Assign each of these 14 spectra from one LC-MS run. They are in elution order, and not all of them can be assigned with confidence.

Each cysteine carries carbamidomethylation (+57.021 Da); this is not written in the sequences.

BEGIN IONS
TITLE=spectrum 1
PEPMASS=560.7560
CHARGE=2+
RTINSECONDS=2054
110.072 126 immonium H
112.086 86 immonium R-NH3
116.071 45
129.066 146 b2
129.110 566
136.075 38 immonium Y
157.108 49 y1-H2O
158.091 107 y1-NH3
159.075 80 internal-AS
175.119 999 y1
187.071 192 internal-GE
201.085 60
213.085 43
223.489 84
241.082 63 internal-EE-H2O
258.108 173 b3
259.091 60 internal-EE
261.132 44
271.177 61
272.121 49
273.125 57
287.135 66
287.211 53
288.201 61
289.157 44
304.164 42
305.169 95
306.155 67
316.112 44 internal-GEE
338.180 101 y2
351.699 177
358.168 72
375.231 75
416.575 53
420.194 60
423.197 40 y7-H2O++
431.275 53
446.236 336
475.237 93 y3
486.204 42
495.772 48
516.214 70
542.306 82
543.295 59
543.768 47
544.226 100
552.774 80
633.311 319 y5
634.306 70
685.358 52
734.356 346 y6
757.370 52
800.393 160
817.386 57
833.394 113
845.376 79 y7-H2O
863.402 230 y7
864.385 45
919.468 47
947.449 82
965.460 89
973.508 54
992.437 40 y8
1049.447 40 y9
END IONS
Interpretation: AGEETASHYR - 99%
Monoisotopic mass: 1119.4945 Da | Mass error: +2.6 ppm | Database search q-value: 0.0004

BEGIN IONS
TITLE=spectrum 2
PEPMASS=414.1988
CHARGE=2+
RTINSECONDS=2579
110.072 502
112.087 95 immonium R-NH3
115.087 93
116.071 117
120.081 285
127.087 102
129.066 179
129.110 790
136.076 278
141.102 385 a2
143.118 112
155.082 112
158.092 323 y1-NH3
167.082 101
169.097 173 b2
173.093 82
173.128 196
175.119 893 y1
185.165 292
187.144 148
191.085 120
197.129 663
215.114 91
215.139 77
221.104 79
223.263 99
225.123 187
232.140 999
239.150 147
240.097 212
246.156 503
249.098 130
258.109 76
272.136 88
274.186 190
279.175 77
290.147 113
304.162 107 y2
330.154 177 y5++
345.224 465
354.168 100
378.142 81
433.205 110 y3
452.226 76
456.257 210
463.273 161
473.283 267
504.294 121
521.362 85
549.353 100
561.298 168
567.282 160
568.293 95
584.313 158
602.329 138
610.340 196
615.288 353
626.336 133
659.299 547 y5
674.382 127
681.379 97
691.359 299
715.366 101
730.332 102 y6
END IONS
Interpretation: PAPEEER - 95%
Monoisotopic mass: 826.3821 Da | Mass error: +1.1 ppm | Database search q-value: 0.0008

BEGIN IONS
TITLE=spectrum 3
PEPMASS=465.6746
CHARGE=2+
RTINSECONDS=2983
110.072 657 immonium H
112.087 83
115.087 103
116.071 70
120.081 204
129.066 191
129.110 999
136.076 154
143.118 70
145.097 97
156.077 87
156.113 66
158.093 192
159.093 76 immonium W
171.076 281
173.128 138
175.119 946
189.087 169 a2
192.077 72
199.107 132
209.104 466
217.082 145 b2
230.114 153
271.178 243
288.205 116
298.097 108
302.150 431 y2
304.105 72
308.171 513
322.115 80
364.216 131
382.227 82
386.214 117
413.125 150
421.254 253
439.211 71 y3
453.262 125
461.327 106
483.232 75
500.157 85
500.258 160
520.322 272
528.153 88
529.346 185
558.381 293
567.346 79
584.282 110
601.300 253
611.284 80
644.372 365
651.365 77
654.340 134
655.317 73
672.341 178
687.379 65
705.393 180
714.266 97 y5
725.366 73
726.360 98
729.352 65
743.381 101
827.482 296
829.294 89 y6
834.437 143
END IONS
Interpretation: TDDCHPW - 50%

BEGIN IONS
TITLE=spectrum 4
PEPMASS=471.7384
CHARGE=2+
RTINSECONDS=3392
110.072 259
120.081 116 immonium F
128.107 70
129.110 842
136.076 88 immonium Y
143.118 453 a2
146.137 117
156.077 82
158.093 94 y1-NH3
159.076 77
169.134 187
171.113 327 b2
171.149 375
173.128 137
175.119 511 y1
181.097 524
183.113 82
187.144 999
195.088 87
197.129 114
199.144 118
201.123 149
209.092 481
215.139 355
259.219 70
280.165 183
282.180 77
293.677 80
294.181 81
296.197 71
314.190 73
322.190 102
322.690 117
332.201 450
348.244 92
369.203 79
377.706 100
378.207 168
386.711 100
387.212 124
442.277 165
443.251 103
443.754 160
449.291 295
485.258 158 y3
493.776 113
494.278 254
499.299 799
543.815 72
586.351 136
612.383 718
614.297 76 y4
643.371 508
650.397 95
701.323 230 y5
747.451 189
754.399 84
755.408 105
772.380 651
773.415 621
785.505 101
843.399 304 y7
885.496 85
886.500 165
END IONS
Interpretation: VAASEFYR - 90%
Monoisotopic mass: 941.4607 Da | Mass error: +1.7 ppm | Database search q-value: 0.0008

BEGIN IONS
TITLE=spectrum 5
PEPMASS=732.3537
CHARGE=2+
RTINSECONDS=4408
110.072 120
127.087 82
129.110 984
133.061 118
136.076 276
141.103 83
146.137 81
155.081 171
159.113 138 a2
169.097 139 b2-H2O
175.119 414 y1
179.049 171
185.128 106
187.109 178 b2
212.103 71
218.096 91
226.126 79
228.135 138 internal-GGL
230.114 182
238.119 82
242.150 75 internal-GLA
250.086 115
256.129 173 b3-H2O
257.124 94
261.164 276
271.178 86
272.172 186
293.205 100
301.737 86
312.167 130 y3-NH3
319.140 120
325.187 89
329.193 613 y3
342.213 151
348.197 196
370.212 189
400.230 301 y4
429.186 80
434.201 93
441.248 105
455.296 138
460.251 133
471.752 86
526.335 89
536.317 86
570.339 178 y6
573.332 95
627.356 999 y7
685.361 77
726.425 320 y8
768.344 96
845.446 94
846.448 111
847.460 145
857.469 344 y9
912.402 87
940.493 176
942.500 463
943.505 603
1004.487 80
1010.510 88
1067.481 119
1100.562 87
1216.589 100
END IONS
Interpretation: VSSGEM(ox)MVGGLAPGR - 98%
Monoisotopic mass: 1462.6908 Da | Mass error: +1.4 ppm | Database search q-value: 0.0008

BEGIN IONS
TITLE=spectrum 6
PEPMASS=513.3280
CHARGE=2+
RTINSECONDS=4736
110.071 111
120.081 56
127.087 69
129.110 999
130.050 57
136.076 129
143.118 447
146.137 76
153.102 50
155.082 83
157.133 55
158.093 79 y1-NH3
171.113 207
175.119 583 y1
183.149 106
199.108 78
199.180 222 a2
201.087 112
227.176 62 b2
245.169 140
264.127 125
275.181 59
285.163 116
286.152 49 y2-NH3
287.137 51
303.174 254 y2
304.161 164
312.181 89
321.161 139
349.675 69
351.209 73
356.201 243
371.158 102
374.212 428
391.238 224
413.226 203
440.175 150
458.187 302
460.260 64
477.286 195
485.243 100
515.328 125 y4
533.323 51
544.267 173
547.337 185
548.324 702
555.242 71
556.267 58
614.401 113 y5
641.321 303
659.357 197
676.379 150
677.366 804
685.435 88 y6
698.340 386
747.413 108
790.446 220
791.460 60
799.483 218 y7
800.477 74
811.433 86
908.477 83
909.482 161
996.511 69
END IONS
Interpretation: LLNAVIVQR - 99%
Monoisotopic mass: 1024.6393 Da | Mass error: +2.1 ppm | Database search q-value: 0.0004

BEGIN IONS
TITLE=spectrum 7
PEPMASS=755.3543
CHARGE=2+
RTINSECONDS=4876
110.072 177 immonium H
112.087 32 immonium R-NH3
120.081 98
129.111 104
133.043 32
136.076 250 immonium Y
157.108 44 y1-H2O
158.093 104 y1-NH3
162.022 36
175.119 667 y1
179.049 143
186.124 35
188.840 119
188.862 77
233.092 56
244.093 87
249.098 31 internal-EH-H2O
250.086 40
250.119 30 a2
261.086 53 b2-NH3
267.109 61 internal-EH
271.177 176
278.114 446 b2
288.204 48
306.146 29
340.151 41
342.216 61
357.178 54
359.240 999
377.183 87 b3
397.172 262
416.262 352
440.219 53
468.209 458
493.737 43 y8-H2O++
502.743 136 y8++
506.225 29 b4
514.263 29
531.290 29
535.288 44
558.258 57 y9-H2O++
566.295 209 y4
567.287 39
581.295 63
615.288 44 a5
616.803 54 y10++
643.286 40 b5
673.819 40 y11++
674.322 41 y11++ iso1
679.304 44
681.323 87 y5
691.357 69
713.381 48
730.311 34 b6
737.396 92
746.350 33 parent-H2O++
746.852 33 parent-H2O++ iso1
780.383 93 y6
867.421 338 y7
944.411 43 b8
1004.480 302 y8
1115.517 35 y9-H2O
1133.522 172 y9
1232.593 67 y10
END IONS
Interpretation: YNVEHSVDYVER - 99%
Monoisotopic mass: 1508.6896 Da | Mass error: +3.0 ppm | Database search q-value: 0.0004

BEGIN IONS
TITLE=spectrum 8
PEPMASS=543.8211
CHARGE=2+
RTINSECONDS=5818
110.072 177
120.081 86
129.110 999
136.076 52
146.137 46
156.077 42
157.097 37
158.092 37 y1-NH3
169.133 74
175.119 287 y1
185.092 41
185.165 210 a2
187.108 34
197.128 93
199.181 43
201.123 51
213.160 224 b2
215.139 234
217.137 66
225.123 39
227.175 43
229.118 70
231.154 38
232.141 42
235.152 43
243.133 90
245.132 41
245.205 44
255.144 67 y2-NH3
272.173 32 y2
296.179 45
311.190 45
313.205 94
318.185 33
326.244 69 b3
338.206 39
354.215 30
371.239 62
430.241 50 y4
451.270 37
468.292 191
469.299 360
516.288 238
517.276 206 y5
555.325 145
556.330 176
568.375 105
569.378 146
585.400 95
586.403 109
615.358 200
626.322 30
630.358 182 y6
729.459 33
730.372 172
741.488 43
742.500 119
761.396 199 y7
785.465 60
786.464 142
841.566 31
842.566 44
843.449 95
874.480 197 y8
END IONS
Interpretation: VLLMLSASPR - 95%
Monoisotopic mass: 1085.6267 Da | Mass error: +0.9 ppm | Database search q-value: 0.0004

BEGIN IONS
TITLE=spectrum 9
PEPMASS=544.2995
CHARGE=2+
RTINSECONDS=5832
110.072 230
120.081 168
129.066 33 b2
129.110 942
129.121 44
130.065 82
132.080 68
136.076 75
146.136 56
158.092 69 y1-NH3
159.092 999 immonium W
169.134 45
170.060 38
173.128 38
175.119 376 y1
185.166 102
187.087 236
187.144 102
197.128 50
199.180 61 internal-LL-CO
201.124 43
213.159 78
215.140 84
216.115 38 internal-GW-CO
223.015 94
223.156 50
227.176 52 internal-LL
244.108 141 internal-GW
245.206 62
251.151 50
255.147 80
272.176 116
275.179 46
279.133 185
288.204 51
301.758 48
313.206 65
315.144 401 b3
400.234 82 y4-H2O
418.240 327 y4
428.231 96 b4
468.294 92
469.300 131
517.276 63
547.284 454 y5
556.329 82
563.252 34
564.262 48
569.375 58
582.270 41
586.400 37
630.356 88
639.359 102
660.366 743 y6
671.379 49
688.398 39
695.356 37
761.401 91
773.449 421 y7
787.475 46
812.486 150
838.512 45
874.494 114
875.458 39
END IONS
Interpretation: AGWLLEGSVR - 99%
Monoisotopic mass: 1086.5822 Da | Mass error: +2.1 ppm | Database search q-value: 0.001

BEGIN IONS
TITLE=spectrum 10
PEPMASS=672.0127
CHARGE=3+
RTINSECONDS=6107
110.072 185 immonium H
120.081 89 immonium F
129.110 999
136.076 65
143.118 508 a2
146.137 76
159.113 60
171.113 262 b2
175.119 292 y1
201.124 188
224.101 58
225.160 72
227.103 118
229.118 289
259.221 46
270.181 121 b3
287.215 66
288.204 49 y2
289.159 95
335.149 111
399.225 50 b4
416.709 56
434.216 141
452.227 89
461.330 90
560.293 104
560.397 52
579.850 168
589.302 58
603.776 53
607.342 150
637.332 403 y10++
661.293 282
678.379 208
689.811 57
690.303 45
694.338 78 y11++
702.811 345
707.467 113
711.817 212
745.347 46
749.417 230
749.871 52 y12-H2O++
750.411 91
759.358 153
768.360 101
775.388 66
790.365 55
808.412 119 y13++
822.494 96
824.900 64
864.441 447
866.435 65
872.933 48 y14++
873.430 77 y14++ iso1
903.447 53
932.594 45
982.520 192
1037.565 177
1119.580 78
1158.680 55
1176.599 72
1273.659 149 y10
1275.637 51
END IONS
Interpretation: GIVEVENQAHCDFVKLR - 70%

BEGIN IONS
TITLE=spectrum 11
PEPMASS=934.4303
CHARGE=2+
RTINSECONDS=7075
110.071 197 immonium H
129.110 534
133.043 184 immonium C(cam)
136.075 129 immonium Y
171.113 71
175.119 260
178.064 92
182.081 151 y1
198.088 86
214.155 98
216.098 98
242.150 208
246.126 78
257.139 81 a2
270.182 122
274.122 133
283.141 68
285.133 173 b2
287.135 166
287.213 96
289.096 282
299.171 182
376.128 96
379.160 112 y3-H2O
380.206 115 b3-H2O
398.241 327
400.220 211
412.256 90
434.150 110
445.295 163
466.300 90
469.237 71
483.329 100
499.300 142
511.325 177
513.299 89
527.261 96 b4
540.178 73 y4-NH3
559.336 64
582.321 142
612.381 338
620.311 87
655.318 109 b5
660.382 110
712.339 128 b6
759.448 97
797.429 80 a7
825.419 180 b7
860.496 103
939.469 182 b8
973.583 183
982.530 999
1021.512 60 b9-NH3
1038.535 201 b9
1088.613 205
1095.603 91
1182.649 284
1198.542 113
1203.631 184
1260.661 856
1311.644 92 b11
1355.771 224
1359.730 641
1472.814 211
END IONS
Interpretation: HFIEQGINVCLCQSY - 99%
Monoisotopic mass: 1866.8393 Da | Mass error: +3.6 ppm | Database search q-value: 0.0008

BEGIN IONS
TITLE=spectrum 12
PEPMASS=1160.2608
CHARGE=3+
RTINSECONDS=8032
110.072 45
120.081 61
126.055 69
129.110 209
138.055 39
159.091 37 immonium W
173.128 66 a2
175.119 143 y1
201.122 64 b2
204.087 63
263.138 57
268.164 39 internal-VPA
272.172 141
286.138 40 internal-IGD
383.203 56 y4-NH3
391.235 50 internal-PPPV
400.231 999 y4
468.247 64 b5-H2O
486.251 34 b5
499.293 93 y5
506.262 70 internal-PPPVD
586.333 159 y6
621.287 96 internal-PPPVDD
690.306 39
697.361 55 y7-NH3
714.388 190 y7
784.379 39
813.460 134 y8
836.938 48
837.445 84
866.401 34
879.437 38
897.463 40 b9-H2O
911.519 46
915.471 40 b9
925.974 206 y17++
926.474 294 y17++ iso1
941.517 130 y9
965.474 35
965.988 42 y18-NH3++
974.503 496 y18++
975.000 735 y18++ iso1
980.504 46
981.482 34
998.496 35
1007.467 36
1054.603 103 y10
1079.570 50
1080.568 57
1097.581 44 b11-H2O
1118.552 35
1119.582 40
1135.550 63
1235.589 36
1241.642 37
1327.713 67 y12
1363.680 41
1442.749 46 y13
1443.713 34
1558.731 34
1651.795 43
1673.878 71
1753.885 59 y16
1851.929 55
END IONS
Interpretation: SIIGDINTTTVSTPMPPPVDDSWLQVQSVPAGR - 99%
Monoisotopic mass: 3477.7450 Da | Mass error: +4.5 ppm | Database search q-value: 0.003

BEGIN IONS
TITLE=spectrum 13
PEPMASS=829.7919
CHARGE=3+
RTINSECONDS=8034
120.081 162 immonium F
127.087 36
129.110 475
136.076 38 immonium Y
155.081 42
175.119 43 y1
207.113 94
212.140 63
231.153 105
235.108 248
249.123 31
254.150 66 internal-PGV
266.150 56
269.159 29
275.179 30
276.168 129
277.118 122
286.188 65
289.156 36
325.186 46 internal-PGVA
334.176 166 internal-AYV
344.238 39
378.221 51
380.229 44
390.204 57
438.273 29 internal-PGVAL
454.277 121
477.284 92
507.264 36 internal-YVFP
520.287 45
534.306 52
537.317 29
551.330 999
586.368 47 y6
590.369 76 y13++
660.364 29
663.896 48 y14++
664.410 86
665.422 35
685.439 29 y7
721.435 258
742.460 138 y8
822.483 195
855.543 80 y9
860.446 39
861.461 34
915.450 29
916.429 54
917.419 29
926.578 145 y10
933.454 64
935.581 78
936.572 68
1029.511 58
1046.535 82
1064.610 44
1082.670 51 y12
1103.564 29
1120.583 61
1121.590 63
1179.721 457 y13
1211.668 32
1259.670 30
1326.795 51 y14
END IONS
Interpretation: FIPGQGNNAYVFPGVALGVIAGGIR - 90%
Monoisotopic mass: 2486.3434 Da | Mass error: +4.2 ppm | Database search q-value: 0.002

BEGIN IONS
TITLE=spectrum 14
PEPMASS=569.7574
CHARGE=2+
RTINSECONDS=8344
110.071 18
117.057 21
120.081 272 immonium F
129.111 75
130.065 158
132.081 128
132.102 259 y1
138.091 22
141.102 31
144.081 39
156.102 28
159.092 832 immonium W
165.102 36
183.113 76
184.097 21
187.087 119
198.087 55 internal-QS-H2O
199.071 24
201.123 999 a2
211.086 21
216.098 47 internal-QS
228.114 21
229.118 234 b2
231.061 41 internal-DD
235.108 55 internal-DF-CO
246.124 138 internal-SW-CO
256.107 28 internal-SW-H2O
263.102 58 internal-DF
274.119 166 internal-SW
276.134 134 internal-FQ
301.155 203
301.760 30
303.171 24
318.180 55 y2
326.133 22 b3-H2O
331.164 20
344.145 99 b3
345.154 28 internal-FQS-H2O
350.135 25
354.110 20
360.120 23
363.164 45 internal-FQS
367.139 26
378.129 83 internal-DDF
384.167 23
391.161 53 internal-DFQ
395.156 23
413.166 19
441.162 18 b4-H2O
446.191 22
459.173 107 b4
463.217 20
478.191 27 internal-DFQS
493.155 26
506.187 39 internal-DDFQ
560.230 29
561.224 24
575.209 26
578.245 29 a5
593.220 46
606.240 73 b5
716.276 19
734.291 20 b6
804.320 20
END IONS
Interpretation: DLDDFQSWL - 99%
Monoisotopic mass: 1137.4979 Da | Mass error: +2.1 ppm | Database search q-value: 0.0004

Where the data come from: Source organism: Homo sapiens. Recorded for this sample: material: brain tissue, entorhinal cortex; clinical group: Alzheimer's disease (Braak stage III-IV); extract: NAS-d3 chemical acetylation, unenriched peptides (global proteome and acetylome). The protein sample was treated with trypsin for digestion. The fragmentation method was HCD, and the measurements were made on Q Exactive HF.